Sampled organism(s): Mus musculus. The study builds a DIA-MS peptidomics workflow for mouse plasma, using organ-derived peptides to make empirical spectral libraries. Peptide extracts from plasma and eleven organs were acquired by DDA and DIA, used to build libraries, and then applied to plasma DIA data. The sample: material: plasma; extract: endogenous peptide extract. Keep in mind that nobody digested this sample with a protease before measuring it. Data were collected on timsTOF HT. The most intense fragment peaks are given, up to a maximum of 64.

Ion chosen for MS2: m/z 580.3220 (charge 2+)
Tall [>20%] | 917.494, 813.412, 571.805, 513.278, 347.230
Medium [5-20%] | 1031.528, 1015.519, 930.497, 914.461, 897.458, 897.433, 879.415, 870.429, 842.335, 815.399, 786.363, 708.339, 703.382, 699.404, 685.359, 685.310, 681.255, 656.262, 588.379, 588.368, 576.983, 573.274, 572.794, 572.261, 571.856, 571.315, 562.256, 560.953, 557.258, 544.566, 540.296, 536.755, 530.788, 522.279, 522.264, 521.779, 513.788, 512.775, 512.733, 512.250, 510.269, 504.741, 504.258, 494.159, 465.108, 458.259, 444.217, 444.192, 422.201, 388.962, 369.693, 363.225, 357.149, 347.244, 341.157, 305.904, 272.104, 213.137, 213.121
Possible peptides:
#1 KNAEELQTKV, very high
PTMs: none; Backbone bonds with an ion: 7 of 9; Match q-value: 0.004; Source protein: Apolipoprotein A-IV (Apoa4, P06728); Protein positions: 247-256; Organism: Mus musculus; Order taken from the database: A3-E5
Annotation:
347.230: y3
458.259: y4-NH3
512.775: b9-H2O++
521.779: b9++
522.279: b9++ 13C
571.315: p-H2O++
571.805: p-NH3++
572.261: b5
588.368: y5
685.359: b6
699.404: y6-H2O
813.412: b7
897.433: b8-NH3
914.461: b8
917.494: y8
1031.528: y9